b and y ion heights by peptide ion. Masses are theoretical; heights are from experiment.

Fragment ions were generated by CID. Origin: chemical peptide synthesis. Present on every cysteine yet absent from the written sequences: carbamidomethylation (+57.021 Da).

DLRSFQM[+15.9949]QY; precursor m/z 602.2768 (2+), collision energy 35
[1022.472,0.16] [b8]
[975.435,0.09] [y7]
[894.414,0.32] [b7]
[819.334,0.27] [y6]
[747.378,0.69] [b6]
[732.302,0.03] [y5]
[619.320,0.20] [b5]
[585.234,0.35] [y4]
[544.763,0.01] [y8²⁺]
[511.740,1.00] [b8²⁺]
[488.221,0.03] [y7²⁺]
[472.251,0.07] [b4]
[457.175,0.33] [y3]
[447.711,0.20] [b7²⁺]
[385.219,0.41] [b3]
[310.140,0.08] [y2]
[229.118,0.03] [b2]
[182.081,0.03] [y1]

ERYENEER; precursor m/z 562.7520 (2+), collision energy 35
[950.385,0.26] [b7]
[839.353,0.25] [y6]
[821.342,1.00] [b6]
[692.300,0.15] [b5]
[676.290,0.10] [y5]
[578.257,0.14] [b4]
[547.247,0.46] [y4]
[498.231,0.99] [y7²⁺]
[449.214,0.06] [b3]
[433.204,0.05] [y3]
[420.180,0.05] [y6²⁺]
[411.175,0.04] [b6²⁺]
[304.162,0.90] [y2]
[286.151,0.18] [b2]
[175.119,0.17] [y1]

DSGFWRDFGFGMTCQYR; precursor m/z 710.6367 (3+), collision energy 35
[1403.584,0.06] [b12]
[1272.543,0.10] [b11]
[1215.522,0.26] [b10]
[1119.471,0.09] [y9]
[1068.453,0.25] [b9]
[1062.450,0.06] [y8]
[1011.432,0.14] [b8]
[1007.938,0.03] [y16²⁺]
[978.396,0.38] [b16²⁺]
[964.422,0.45] [y15²⁺]
[935.911,0.10] [y14²⁺]
[915.381,0.66] [y7]
[896.864,0.16] [b15²⁺]
[864.363,0.10] [b7]
[862.377,0.77] [y13²⁺]
[858.360,0.29] [y6]
[832.835,0.06] [b14²⁺]
[769.337,0.21] [y12²⁺]
[752.819,0.29] [b13²⁺]
[749.337,0.09] [b6]
[727.319,1.00] [y5]
[702.296,0.47] [b12²⁺]
[691.287,0.14] [y11²⁺]
[636.775,0.34] [b11²⁺]
[633.773,0.05] [y10²⁺]
[626.271,0.71] [y4]
[608.265,0.43] [b10²⁺]
[593.235,0.06] [b5]
[560.239,0.22] [y9²⁺]
[534.730,0.09] [b9²⁺]
[531.728,0.31] [y8²⁺]
[506.220,0.09] [b8²⁺]
[466.241,0.22] [y3]
[458.194,0.22] [y7²⁺]
[432.685,0.03] [b7²⁺]
[429.683,0.14] [y6²⁺]
[407.156,0.10] [b4]
[375.172,0.06] [b6²⁺]
[364.163,0.22] [y5²⁺]
[338.182,0.16] [y2]
[313.639,0.04] [y4²⁺]
[260.088,0.04] [b3]
[233.624,0.01] [y3²⁺]

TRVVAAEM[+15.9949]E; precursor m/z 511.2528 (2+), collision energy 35
[874.445,0.35] [b8]
[764.349,0.11] [y7]
[727.410,0.75] [b7]
[665.281,0.10] [y6]
[598.367,0.91] [b6]
[566.213,0.72] [y5]
[527.330,0.61] [b5]
[495.176,0.43] [y4]
[456.293,1.00] [b4]
[437.726,0.66] [b8²⁺]
[424.138,0.60] [y3]
[357.224,0.11] [b3]
[295.096,0.58] [y2]
[258.156,0.10] [b2]
[148.060,0.04] [y1]

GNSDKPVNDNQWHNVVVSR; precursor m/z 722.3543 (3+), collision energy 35
[1355.597,0.02] [b12]
[1238.639,0.02] [y10]
[1169.518,0.06] [b11]
[1124.596,0.02] [y9]
[1041.460,0.02] [b10]
[997.496,0.13] [y17²⁺]
[996.537,0.20] [y8]
[995.972,0.03] [b18²⁺]
[953.980,0.04] [y16²⁺]
[952.456,0.03] [b17²⁺]
[927.417,0.14] [b9]
[902.922,0.07] [b16²⁺]
[896.466,0.13] [y15²⁺]
[853.388,0.07] [b15²⁺]
[832.419,1.00] [y14²⁺]
[812.390,0.06] [b8]
[810.458,0.28] [y7]
[803.853,0.08] [b14²⁺]
[783.892,0.02] [y13²⁺]
[746.832,0.05] [b13²⁺]
[734.358,0.07] [y12²⁺]
[698.347,0.06] [b7]
[678.302,0.05] [b12²⁺]
[677.337,0.07] [y11²⁺]
[673.399,0.29] [y6]
[619.823,0.22] [y10²⁺]
[599.278,0.03] [b6]
[585.263,0.03] [b11²⁺]
[562.802,0.01] [y9²⁺]
[559.356,0.12] [y5]
[521.233,0.01] [b10²⁺]
[502.226,0.04] [b5]
[498.772,0.05] [y8²⁺]
[460.288,0.13] [y4]
[406.698,0.03] [b8²⁺]
[405.733,0.06] [y7²⁺]
[374.131,0.05] [b4]
[361.219,0.06] [y3]
[262.151,0.05] [y2]

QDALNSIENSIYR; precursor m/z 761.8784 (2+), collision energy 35
[1394.691,0.04] [y12]
[1348.638,0.08] [b12]
[1279.664,0.16] [y11]
[1208.627,0.20] [y10]
[1185.575,0.08] [b11]
[1095.543,0.92] [y9]
[985.458,0.08] [b9]
[981.500,0.76] [y8]
[894.468,0.52] [y7]
[871.416,0.08] [b8]
[781.384,1.00] [y6]
[742.373,0.16] [b7]
[697.849,0.12] [y12²⁺]
[652.341,0.52] [y5]
[640.336,0.08] [y11²⁺]
[629.289,0.08] [b6]
[604.817,0.08] [y10²⁺]
[548.275,0.08] [y9²⁺]
[542.257,0.16] [b5]
[538.298,0.28] [y4]
[451.266,0.16] [y3]
[428.214,0.12] [b4]
[338.182,0.28] [y2]
[315.130,0.20] [b3]
[244.093,0.08] [b2]

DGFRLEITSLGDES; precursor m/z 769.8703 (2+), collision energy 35
[1304.648,0.17] [b12]
[1219.616,0.02] [y11]
[1189.621,0.13] [b11]
[1132.600,0.83] [b10]
[1063.515,0.05] [y10]
[1019.516,0.32] [b9]
[950.431,0.06] [y9]
[932.484,0.62] [b8]
[831.436,0.94] [b7]
[821.389,0.21] [y8]
[718.352,0.42] [b6]
[717.349,1.00] [b13²⁺]
[712.357,0.03] [y13²⁺]
[708.305,0.79] [y7]
[683.846,0.02] [y12²⁺]
[652.828,0.18] [b12²⁺]
[610.312,0.03] [y11²⁺]
[607.257,0.33] [y6]
[595.314,0.05] [b11²⁺]
[589.309,0.14] [b5]
[566.803,0.07] [b10²⁺]
[520.225,0.17] [y5]
[510.261,0.03] [b9²⁺]
[476.225,0.08] [b4]
[466.745,0.01] [b8²⁺]
[416.222,0.01] [b7²⁺]
[407.141,0.14] [y4]
[350.119,0.02] [y3]
[235.092,0.02] [y2]

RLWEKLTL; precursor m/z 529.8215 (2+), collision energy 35
[927.541,0.04] [b7]
[902.535,0.02] [y7]
[826.493,0.87] [b6]
[789.451,0.02] [y6]
[713.409,0.63] [b5]
[603.371,0.06] [y5]
[585.314,0.41] [b4]
[474.329,0.13] [y4]
[464.274,1.00] [b7²⁺]
[456.272,0.24] [b3]
[451.771,0.04] [y7²⁺]
[413.750,0.47] [b6²⁺]
[357.208,0.03] [b5²⁺]
[346.234,0.05] [y3]
[270.192,0.07] [b2]
[233.150,0.47] [y2]

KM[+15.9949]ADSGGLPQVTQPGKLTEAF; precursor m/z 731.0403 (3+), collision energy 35
[1329.647,0.03] [b13]
[1201.588,0.02] [b12]
[1100.541,0.04] [b11]
[1091.573,0.07] [y10]
[1032.009,0.06] [y20²⁺]
[1013.517,0.67] [b20²⁺]
[1001.472,0.03] [b10]
[990.525,0.06] [y9]
[977.999,0.95] [b19²⁺]
[958.492,0.01] [y19²⁺]
[913.477,0.32] [b18²⁺]
[873.413,0.02] [b9]
[865.460,0.02] [y17²⁺]
[862.467,0.82] [y8]
[821.944,0.01] [y16²⁺]
[806.412,0.12] [b16²⁺]
[793.433,0.01] [y15²⁺]
[776.361,0.25] [b8]
[765.414,0.02] [y7]
[742.364,0.02] [b15²⁺]
[713.853,0.06] [b14²⁺]
[708.393,0.23] [y6]
[665.327,1.00] [b13²⁺]
[663.277,0.02] [b7]
[606.255,0.02] [b6]
[601.298,0.19] [b12²⁺]
[595.824,0.03] [y11²⁺]
[580.298,0.04] [y5]
[550.774,0.20] [b11²⁺]
[546.290,0.03] [y10²⁺]
[501.240,0.05] [b10²⁺]
[495.766,0.02] [y9²⁺]
[467.214,0.04] [y4]
[462.202,0.01] [b4]
[437.210,0.01] [b9²⁺]
[431.737,0.06] [y8²⁺]
[388.684,0.02] [b8²⁺]
[366.166,0.02] [y3]
[237.123,0.07] [y2]

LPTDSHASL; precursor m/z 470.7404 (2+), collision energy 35
[827.389,0.14] [y8]
[809.379,0.05] [b8]
[730.337,0.25] [y7]
[722.347,0.11] [b7]
[651.310,0.06] [b6]
[629.289,0.04] [y6]
[514.262,0.05] [y5]
[427.230,0.09] [y4]
[414.198,1.00] [y8²⁺]
[405.193,0.44] [b8²⁺]
[365.672,0.06] [y7²⁺]
[361.677,0.08] [b7²⁺]
[326.158,0.04] [b6²⁺]
[315.148,0.04] [y6²⁺]
[312.192,0.02] [b3]
[290.171,0.02] [y3]
[219.134,0.09] [y2]
[211.144,0.09] [b2]

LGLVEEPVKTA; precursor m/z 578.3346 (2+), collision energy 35
[1066.614,0.01] [b10]
[1042.578,0.07] [y10]
[985.556,0.10] [y9]
[965.567,0.70] [b9]
[872.472,0.47] [y8]
[837.472,0.58] [b8]
[773.404,1.00] [y7]
[738.403,0.03] [b7]
[644.361,0.40] [y6]
[641.350,0.41] [b6]
[533.811,0.53] [b10²⁺]
[521.793,0.04] [y10²⁺]
[515.319,0.69] [y5]
[512.308,0.28] [b5]
[493.282,0.19] [y9²⁺]
[483.287,0.02] [b9²⁺]
[436.740,0.05] [y8²⁺]
[418.266,0.03] [y4]
[387.206,0.03] [y7²⁺]
[383.265,0.31] [b4]
[319.198,0.39] [y3]
[284.197,0.36] [b3]
[191.103,0.17] [y2]
[171.113,0.03] [b2]

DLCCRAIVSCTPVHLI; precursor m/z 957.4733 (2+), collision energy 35
[1532.702,0.31] [b13]
[1336.581,0.22] [b11]
[1235.533,0.05] [b10]
[1209.666,0.02] [y11]
[1138.629,0.02] [y10]
[1075.502,0.06] [b9]
[1025.545,0.07] [y9]
[988.470,0.27] [b8]
[926.476,0.21] [y8]
[899.960,0.27] [y15²⁺]
[891.926,0.82] [b15²⁺]
[889.402,0.14] [b7]
[843.418,0.03] [y14²⁺]
[839.444,0.03] [y7]
[835.384,1.00] [b14²⁺]
[776.318,0.03] [b6]
[766.855,0.04] [b13²⁺]
[763.403,0.02] [y13²⁺]
[717.320,0.01] [b12²⁺]
[705.281,0.02] [b5]
[683.387,0.01] [y12²⁺]
[679.414,0.03] [y6]
[668.794,0.01] [b11²⁺]
[578.366,0.07] [y5]
[382.245,0.07] [y3]